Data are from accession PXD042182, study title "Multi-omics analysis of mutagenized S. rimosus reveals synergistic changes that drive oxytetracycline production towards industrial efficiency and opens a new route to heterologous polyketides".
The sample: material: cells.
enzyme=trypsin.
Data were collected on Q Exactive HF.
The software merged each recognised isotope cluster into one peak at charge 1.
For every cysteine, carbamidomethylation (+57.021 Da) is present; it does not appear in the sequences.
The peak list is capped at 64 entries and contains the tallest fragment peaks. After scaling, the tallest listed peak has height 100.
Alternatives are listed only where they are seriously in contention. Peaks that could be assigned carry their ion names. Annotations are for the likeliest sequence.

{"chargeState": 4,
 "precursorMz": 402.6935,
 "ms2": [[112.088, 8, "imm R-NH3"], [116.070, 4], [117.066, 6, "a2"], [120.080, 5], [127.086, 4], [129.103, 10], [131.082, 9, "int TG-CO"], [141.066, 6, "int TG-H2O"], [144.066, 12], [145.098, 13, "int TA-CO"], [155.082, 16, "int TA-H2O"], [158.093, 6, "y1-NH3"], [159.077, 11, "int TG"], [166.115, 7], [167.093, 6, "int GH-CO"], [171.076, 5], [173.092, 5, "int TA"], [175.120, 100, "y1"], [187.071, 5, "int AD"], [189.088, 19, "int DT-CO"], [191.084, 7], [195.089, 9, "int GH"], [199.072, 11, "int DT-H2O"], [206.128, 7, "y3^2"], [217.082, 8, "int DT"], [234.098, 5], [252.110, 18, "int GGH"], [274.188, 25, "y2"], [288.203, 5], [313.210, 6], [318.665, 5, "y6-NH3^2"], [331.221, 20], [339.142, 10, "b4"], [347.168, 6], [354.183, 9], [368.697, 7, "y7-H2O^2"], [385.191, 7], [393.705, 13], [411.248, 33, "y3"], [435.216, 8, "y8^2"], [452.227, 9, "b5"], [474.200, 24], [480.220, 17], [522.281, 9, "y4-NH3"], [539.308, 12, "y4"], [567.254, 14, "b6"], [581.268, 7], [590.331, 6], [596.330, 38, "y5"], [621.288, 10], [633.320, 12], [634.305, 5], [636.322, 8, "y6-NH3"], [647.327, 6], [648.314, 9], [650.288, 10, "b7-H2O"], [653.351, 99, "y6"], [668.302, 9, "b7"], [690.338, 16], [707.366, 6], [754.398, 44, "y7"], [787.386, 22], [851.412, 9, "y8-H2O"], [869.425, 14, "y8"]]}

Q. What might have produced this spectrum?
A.
* SGGHLDTADTGGQHVR - almost certain

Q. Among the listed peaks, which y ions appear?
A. y1, y2, y3, y4, y5, y6, y7 and y8.

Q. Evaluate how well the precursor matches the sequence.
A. theoretical_mz=402.6935; error=+0.1 ppm.